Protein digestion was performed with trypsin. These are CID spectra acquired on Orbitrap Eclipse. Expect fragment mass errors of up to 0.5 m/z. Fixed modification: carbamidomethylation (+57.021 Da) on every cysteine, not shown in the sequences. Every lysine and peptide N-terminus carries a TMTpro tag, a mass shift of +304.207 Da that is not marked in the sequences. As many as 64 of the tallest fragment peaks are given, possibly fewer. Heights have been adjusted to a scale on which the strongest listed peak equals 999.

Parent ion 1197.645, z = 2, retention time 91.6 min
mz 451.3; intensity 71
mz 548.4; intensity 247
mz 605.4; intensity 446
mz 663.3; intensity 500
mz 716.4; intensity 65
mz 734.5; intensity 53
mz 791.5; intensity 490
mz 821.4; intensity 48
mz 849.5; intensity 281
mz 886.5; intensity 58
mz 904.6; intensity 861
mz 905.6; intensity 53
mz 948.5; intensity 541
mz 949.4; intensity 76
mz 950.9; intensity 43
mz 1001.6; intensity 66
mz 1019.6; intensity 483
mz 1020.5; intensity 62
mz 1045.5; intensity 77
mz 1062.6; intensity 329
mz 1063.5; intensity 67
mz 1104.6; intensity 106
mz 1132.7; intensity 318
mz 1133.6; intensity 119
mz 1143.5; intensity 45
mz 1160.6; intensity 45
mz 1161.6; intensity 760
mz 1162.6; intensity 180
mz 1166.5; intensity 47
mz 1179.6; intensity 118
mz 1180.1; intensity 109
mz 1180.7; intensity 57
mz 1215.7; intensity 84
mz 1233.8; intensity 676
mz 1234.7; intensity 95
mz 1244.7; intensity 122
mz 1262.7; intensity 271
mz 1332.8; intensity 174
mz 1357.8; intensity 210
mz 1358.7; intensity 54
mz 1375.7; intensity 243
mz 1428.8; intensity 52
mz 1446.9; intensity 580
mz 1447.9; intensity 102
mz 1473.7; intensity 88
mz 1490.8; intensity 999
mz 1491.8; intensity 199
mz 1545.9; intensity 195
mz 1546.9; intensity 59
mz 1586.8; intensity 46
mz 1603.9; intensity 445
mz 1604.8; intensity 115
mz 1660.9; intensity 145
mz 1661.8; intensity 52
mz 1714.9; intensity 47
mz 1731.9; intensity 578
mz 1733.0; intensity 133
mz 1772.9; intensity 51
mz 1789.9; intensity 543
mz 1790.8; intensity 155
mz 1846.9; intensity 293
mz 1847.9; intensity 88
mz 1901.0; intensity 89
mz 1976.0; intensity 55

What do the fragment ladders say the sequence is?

At charge 2+, a precursor m/z of 1197.645 gives a neutral mass of 2393.275 Da.

y series, C-terminal end first, starting from the mass of water plus a proton (19.018):
y1 451.3: +432.3 = K(+304.21)
y2 548.4: +97.1 = P
y3 605.4: +57.0 = G
y4 734.5: +129.1 = E
y5 791.5: +57.0 = G
y6 904.6: +113.1 = L/I
y7 1019.6: +115.0 = D
y8 1132.7: +113.1 = L/I
y9 1233.8: +101.1 = T
y10 1332.8: +99.0 = V
y11 1446.9: +114.1 = N
y12 1545.9: +99.0 = V
y13 1731.9: +186.0 = W
y15 1976.0: +244.1 = possibly D + E, or F + P, or L/I + M, or M(+15.99) + P (order not shown)
MH+ minus the last y ion: 418.3 = N with the terminal +304.21

b series (read from the N-terminus; start 1.007, a proton):
b? 663.3: +662.3 = an unresolved gap
b? 849.5: +186.2 = W
b? 948.5: +99.0 = V
b? 1062.6: +114.1 = N
b? 1161.6: +99.0 = V
b? 1262.7: +101.1 = T
b? 1375.7: +113.0 = L/I
b? 1490.8: +115.1 = D
b? 1603.9: +113.1 = L/I
b? 1660.9: +57.0 = G
b? 1789.9: +129.0 = E
Delta mass, final b ion to full peptide (MH+ minus water): 586.4 = an unresolved gap

Sequence with mass gaps: N[gap 244.1]WVNVTLDLGEGPK. Each L may be isoleucine.

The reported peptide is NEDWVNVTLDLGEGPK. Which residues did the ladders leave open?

- ED: calculated 244.070, observed 244.1
Calculated mass 2393.272 Da; observed 2393.275 Da.

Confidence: 0.99
Peaks accounted for: [(451.3, "y1"), (548.4, "y2"), (605.4, "y3"), (663.3, "b3"), (716.4, "y4-H2O"), (734.5, "y4"), (791.5, "y5"), (821.4, "a4"), (849.5, "b4"), (886.5, "y6-H2O"), (904.6, "y6"), (905.6, "y6 isotope"), (948.5, "b5"), (949.4, "b5 isotope"), (1001.6, "y7-H2O"), (1019.6, "y7"), (1020.5, "y7 isotope"), (1045.5, "b6-NH3"), (1062.6, "b6"), (1063.5, "b6 isotope"), (1132.7, "y8"), (1133.6, "y8 isotope"), (1143.5, "b7-H2O"), (1161.6, "b7"), (1162.6, "b7 isotope"), (1215.7, "y9-H2O"), (1233.8, "y9"), (1234.7, "y9 isotope"), (1244.7, "b8-H2O"), (1262.7, "b8"), (1332.8, "y10"), (1357.8, "b9-H2O"), (1375.7, "b9"), (1428.8, "y11-H2O"), (1446.9, "y11"), (1447.9, "y11 isotope"), (1473.7, "b10-NH3"), (1490.8, "b10"), (1491.8, "b10 isotope"), (1545.9, "y12"), (1546.9, "y12 isotope"), (1586.8, "b11-NH3"), (1603.9, "b11"), (1604.8, "b11 isotope"), (1660.9, "b12"), (1661.8, "b12 isotope"), (1714.9, "y13-NH3"), (1731.9, "y13"), (1733.0, "y13 isotope"), (1772.9, "b13-NH3"), (1789.9, "b13"), (1790.8, "b13 isotope"), (1846.9, "b14 or y14"), (1976.0, "y15")]